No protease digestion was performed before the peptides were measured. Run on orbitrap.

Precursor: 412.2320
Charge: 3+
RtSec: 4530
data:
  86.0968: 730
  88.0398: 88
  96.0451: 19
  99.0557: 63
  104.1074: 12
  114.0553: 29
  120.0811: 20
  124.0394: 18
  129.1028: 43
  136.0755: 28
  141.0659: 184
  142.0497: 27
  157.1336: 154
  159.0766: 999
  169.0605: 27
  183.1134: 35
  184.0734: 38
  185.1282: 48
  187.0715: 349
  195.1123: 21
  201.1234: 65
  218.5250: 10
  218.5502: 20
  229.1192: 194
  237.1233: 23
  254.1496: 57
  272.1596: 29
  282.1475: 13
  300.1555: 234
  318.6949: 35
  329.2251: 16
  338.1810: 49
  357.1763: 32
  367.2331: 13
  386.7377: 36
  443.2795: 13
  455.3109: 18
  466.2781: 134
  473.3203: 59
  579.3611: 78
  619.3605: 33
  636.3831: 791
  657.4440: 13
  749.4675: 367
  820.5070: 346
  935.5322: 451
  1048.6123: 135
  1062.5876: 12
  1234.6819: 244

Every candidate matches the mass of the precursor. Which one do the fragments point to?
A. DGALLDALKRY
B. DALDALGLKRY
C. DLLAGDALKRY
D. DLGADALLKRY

B, namely DALDALGLKRY.

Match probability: 0.99
Peak annotations: 338.1810 (y2 +RY), 466.2781 (y3 +K), 579.3611 (y4 +L), 636.3831 (y5 +G), 318.6949 (y5^2), 749.4675 (y6 +L), 820.5070 (y7 +A), 935.5322 (y8 +D), 1048.6123 (y9 +L), 187.0715 (b2 +DA), 300.1555 (b3 +L), 619.3605 (y5-NH3), 169.0605 (b2-H2O), 282.1475 (b3-H2O), 88.0398 (a1), 159.0766 (a2), 272.1596 (a3), 1234.6819 (precursor), 157.1336 (int(AL-CO)), 185.1282 (int(AL)), 201.1234 (int(LD-CO)), 229.1192 (int(LD)), 357.1763 (int(DALG)), 455.3109 (int(GLKR)), 86.0968 (imm(L/I)), 136.0755 (imm(Y))